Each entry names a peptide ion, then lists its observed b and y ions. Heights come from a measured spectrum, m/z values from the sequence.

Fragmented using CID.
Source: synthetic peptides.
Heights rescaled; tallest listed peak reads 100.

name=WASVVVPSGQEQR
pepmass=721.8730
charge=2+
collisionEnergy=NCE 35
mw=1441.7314
m/e	abundance	Ion
258.12	2	b2
303.18	1	y2
345.16	2	b3
352.67	1	y6^2
401.20	1	y7^2
432.22	1	y3
444.22	2	b4
450.73	1	y8^2
500.26	1	y9^2
543.29	11	b5
560.28	1	y4
593.31	3	y11^2
617.30	2	y5
628.83	1	y12^2
642.36	17	b6
704.33	4	y6
739.41	1	b7
801.38	100	y7
826.45	1	b8
883.47	1	b9
900.45	36	y8
999.52	19	y9
1011.53	1	b10
1098.59	2	y10
1140.57	1	b11
1185.62	3	y11
1256.66	1	y12
1268.63	1	b12

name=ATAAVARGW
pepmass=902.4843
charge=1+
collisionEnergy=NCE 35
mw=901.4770
m/e	abundance	Ion
262.12	1	y2
315.17	13	b4
414.23	15	b5
418.22	7	y3
485.27	7	b6
489.26	6	y4
588.33	5	y5
641.37	100	b7
659.36	10	y6
698.39	27	b8
730.40	9	y7
831.45	3	y8

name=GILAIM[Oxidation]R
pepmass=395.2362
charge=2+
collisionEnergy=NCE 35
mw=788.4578
m/e	abundance	Ion
171.11	28	b2
175.12	5	y1
253.64	1	y4^2
284.20	34	b3
310.18	80	y5^2
322.15	16	y2
355.23	33	b4
366.73	1	y6^2
435.24	48	y3
468.32	12	b5
506.28	72	y4
615.35	7	b6
619.36	100	y5
732.44	1	y6

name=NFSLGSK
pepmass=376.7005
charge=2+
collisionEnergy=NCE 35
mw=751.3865
m/e	abundance	Ion
147.11	1	y1
234.14	51	y2
246.14	1	y5^2
262.12	40	b2
291.17	8	y3
319.68	5	y6^2
349.15	2	b3
404.25	6	y4
462.23	1	b4
491.28	100	y5
519.26	1	b5
606.29	1	b6
638.35	7	y6

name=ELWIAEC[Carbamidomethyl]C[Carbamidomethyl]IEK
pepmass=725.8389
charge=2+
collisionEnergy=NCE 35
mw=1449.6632
m/e	abundance	Ion
243.13	2	b2
276.16	3	y2
389.24	3	y3
419.68	1	y6^2
429.21	17	b3
455.19	1	y7^2
511.74	5	y8^2
542.30	14	b4
549.27	9	y4
604.78	45	y9^2
613.33	12	b5
661.32	3	y10^2
709.30	31	y5
742.38	6	b6
838.34	49	y6
902.41	5	b7
909.38	100	y7
1022.46	36	y8
1062.44	2	b8
1175.52	6	b9
1208.54	10	y9
1304.56	11	b10
1321.63	1	y10

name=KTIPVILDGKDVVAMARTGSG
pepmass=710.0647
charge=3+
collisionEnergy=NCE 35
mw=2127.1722
m/e	abundance	Ion
220.09	1	y3
220.65	1	b4^2
230.15	1	b2
239.12	1	y5^2
270.18	1	b5^2
321.14	1	y4
340.16	1	y7^2
343.23	6	b3
383.27	1	b7^2
425.22	4	y9^2
440.29	1	b4
469.29	1	b9^2
477.24	7	y5
532.26	1	y11^2
533.34	1	b10^2
539.36	5	b5
548.28	16	y6
590.85	6	b11^2
596.31	4	y12^2
624.82	23	y13^2
640.38	15	b12^2
652.44	8	b6
679.32	32	y7
682.34	13	y14^2
689.92	18	b13^2
725.44	7	b14^2
738.88	6	y15^2
750.36	47	y8
765.52	6	b7
790.96	4	b15^2
795.42	6	y16^2
826.48	4	b16^2
844.95	2	y17^2
849.42	29	y9
880.55	14	b8
893.48	100	y18^2
904.53	9	b17^2
937.57	7	b9
948.49	9	y10
950.02	15	y19^2
983.56	3	b19^2
1000.55	61	y20^2
1027.08	1	b20^2
1063.52	10	y11
1065.67	5	b10
1180.69	1	b11
1191.61	1	y12
1248.64	3	y13
1279.76	1	b12
1363.66	1	y14
1378.83	1	b13
1449.87	1	b14
1476.75	1	y15
1589.83	1	y16
1785.95	1	y18

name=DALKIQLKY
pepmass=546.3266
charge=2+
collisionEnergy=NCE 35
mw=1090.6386
m/e	abundance	Ion
182.08	9	y1
187.07	13	b2
271.17	1	b5^2
276.16	1	y4^2
300.16	11	b3
310.18	23	y2
335.20	1	b6^2
396.75	9	y6^2
423.26	12	y3
428.25	7	b4
453.29	35	y7^2
455.79	16	b8^2
488.81	49	y8^2
541.33	4	b5
551.32	1	y4
664.40	38	y5
669.39	25	b6
782.48	100	b7
792.50	31	y6
905.58	8	y7
910.57	22	b8
976.62	1	y8